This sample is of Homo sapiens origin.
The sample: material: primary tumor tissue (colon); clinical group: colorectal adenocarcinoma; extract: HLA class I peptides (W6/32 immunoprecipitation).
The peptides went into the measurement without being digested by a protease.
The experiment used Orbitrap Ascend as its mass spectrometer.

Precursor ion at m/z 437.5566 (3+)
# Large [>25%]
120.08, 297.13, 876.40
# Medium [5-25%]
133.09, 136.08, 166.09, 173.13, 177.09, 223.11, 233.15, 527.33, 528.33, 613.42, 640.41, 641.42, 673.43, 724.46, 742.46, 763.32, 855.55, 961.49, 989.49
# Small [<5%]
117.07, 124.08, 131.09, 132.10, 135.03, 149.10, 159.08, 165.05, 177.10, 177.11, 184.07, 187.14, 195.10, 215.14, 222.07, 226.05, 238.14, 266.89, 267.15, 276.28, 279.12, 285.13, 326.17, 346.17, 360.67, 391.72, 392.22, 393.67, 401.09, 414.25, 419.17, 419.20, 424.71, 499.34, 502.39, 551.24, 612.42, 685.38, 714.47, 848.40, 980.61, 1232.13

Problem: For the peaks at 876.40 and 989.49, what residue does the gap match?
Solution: gap=113.09; residue=leucine or isoleucine (L/I); residue mass=113.08

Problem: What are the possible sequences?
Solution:
1. FHEHPDLIVGF | almost certain

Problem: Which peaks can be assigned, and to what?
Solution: y1 (166.09), y2 (223.11), b2 (285.13), b4 (551.24), b6 (763.32), b7 (876.40), b8 (989.49), a7 (848.40), a8 (961.49), internal PDL (326.17), F immonium (120.08)

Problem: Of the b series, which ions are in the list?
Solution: b2, b4, b6, b7 and b8.

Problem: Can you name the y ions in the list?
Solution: y1 and y2.